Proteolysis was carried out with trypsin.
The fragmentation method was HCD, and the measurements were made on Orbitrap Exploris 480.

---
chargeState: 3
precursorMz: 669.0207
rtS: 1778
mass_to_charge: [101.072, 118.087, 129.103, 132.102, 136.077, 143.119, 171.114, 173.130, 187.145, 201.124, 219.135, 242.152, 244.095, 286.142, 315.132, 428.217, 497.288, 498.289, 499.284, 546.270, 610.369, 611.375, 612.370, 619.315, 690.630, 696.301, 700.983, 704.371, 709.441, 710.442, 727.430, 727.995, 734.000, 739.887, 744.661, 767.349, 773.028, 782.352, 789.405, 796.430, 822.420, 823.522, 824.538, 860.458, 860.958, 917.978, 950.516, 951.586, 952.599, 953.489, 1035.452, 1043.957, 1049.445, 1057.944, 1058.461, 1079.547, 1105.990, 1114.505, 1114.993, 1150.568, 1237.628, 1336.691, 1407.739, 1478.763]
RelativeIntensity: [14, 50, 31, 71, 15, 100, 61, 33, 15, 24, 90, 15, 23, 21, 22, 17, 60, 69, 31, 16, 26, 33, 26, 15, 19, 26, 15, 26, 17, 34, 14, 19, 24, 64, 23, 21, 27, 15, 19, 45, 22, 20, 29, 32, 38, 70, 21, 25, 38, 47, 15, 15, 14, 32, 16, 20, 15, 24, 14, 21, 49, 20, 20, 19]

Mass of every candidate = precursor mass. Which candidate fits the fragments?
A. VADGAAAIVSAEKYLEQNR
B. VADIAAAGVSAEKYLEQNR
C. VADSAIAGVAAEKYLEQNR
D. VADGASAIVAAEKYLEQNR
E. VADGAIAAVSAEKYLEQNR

VADGAIAAVSAEKYLEQNR, choice E.

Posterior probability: 0.99
Ion assignments:
546.27 y_4
822.42 y_6
950.52 y_7
1079.55 y_8
1150.57 y_9
1237.63 y_10
619.32 y_10++
1336.69 y_11
1407.74 y_12
704.37 y_12++
1478.76 y_13
739.89 y_13++
796.43 y_14++
860.46 y_16++
917.98 y_17++
953.49 y_18++
171.11 b_2
286.14 b_3
143.12 a_2
242.15 int. GAI
244.10 int. ADG
315.13 int. ADGA
101.07 imm. Q
136.08 imm. Y
860.96 y_16++ isotope